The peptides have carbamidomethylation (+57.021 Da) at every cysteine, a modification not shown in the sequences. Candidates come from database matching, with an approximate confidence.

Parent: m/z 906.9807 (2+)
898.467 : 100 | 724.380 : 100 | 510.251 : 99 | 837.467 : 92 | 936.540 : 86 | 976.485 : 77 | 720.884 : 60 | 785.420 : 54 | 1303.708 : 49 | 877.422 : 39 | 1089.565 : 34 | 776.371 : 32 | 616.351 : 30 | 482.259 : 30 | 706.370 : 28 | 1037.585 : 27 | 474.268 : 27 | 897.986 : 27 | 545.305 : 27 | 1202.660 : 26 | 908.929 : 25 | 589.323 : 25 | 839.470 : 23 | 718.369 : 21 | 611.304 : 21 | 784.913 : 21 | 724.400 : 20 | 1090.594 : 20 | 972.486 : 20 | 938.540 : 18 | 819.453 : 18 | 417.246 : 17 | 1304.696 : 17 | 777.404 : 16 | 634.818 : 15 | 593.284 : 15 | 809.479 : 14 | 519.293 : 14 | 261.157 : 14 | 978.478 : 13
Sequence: MLGAHTLIVTCAAGGVNK
Conf.: near certain
Modified residues: only the fixed ones; Calculated mass: 1811.9386 Da; Intensity explained: 81%; Backbone bonds with an ion: 13 of 17; Neutral mass: 1811.947 Da; Residues whose order the peaks leave open: M1-L2, G3-A4, G15-V16, N17-K18
Peak annotations:
y2	261.157
y4	417.246
y5	474.268
a5	482.259
b5	510.251
b10 2+	519.293
y6	545.305
b6-H2O	593.284
b6	611.304
y7	616.351
b12 2+	634.818
b7-H2O	706.370
b15-H2O 2+	718.369
y14 2+	720.884
b7	724.380
y8	776.371
y16 2+	784.913
b8-H2O	819.453
b8	837.467
y9	877.422
p-H2O 2+	897.986
p-NH3 2+	898.467
b9	936.540
y10	976.485
b10	1037.585
y11	1089.565
y12	1202.660
y13	1303.708

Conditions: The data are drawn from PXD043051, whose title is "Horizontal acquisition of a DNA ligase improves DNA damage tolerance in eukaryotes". The sample material stems from Adineta vaga. Experimental condition: material: whole animal soluble protein extract. Proteolysis was carried out with trypsin. For these measurements the instrument was timsTOF Pro.